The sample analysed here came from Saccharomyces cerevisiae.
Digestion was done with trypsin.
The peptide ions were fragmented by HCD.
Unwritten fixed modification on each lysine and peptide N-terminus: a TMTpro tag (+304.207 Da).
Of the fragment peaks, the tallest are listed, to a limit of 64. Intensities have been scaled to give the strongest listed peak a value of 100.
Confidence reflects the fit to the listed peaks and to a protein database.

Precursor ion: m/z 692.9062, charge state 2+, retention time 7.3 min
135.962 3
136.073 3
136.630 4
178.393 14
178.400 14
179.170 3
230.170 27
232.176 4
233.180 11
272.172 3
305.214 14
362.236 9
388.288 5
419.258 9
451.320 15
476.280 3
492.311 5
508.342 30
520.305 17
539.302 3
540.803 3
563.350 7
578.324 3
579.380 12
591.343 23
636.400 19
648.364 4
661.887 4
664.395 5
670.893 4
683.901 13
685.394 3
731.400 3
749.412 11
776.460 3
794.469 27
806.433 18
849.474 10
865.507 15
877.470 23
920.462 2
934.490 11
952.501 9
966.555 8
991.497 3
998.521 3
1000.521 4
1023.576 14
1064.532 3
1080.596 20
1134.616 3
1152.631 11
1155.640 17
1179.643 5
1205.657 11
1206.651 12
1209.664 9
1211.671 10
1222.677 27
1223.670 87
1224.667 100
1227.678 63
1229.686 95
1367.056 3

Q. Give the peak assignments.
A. cleaved tag at 305.21, b1 at 362.24, b2 at 419.26, y1 at 451.32, a3 at 492.31, y2 at 508.34, b3 at 520.31, a4 at 563.35, y3 at 579.38, b4 at 591.34, y4 at 636.40, parent-H2O^2 at 683.90, b6-H2O at 731.40, b6 at 749.41, y6-H2O at 776.46, y6 at 794.47, b7 at 806.43, a8 at 849.47, y7 at 865.51, b8 at 877.47, b9 at 934.49, y8 at 966.56, y9 at 1023.58

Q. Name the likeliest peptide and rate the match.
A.
1. GGTATGGAGK (secure)

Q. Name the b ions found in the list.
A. b1, b2, b3, b4, b6, b7, b8 and b9.

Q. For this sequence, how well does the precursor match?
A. The m/z calculates to 692.9056, so the error is +0.8 ppm.

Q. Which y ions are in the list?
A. y1, y2, y3, y4, y6, y7, y8 and y9.

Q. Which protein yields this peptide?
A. Eukaryotic translation initiation factor 3 subunit J (HCR1, Q05775), residues 221 to 230.